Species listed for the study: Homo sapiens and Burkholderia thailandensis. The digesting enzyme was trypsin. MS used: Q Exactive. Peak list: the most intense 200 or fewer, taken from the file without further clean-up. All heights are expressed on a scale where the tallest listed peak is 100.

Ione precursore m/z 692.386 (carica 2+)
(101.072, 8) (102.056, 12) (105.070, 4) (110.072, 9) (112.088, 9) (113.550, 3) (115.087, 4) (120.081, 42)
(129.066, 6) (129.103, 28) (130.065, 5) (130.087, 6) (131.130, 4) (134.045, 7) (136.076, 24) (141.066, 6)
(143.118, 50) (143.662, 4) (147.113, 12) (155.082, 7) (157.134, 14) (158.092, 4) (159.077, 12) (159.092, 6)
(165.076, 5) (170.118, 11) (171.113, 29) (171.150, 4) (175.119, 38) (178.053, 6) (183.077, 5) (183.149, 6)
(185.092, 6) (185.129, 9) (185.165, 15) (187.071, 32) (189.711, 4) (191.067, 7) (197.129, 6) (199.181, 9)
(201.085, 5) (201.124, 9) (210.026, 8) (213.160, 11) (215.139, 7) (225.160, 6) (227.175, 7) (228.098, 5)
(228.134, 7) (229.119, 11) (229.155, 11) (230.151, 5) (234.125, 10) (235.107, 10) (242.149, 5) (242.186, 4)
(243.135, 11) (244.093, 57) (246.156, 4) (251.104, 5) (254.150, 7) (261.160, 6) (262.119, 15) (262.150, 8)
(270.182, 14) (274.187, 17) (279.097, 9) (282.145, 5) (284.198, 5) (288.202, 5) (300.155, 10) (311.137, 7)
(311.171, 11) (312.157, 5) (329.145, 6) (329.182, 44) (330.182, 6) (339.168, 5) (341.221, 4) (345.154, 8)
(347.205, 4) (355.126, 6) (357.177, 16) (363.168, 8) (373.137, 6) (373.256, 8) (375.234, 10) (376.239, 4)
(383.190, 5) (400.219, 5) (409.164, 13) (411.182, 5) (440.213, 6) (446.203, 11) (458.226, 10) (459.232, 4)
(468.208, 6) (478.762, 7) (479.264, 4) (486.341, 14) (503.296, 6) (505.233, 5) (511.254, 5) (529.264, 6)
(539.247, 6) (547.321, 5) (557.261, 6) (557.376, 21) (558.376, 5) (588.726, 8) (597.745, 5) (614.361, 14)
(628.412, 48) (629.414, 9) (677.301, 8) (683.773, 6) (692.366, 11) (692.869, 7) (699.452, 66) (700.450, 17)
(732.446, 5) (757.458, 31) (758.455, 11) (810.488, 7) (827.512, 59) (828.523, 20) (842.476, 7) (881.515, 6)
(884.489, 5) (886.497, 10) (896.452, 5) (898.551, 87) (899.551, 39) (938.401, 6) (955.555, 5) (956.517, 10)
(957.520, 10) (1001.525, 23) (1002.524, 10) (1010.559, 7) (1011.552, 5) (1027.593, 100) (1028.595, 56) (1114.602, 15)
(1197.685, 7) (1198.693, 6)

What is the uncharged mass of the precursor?
Computed: 1382.757 Da. Method: (m/z − 1.00728) × 2.

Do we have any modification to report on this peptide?
No modifications to list.

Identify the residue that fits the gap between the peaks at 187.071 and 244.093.
A residue mass of 57.021, that of glycine (G), matches the observed gap of 57.022.

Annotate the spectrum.
175.119 = y1 | 274.187 = y2 | 373.256 = y3 | 486.341 = y4 | 557.376 = y5 | 628.412 = y6 | 699.452 = y7 | 827.512 = y8 | 898.551 = y9 | 1027.593 = y10 | 1197.685 = y12 | 187.071 = b2 | 244.093 = b3 | 357.177 = b4 | 557.261 = b6 | 158.092 = y1-NH3 | 810.488 = y8-NH3 | 881.515 = y9-NH3 | 1010.559 = y10-NH3 | 339.168 = b4-H2O | 468.208 = b5-H2O | 539.247 = b6-H2O | 159.077 = a2 | 329.182 = a4 | 529.264 = a6 | 143.118 = internal-GI-CO | 157.134 = internal-AL-CO | 171.113 = internal-GI | 183.077 = internal-EA-H2O | 185.129 = internal-AL | 185.165 = internal-LV-CO | 201.085 = internal-EA | 213.160 = internal-LV | 215.139 = internal-IE-CO | 243.135 = internal-IE | 282.145 = internal-EGI-H2O | 284.198 = internal-ALV | 300.155 = internal-EGI | 311.137 = internal-EAQ-H2O | 329.145 = internal-EAQ | 101.072 = imm(Q) | 102.056 = imm(E) | 112.088 = imm(R-NH3) | 330.182 = a4 13C | 558.376 = y5 13C | 629.414 = y6 13C | 700.450 = y7 13C | 899.551 = y9 13C | 1028.595 = y10 13C | 1198.693 = y12 13C

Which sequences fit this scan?
GEGIEAQAAALVVR [firm]

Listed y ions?
y1, y2, y3, y4, y5, y6, y7, y8, y9, y10 and y12.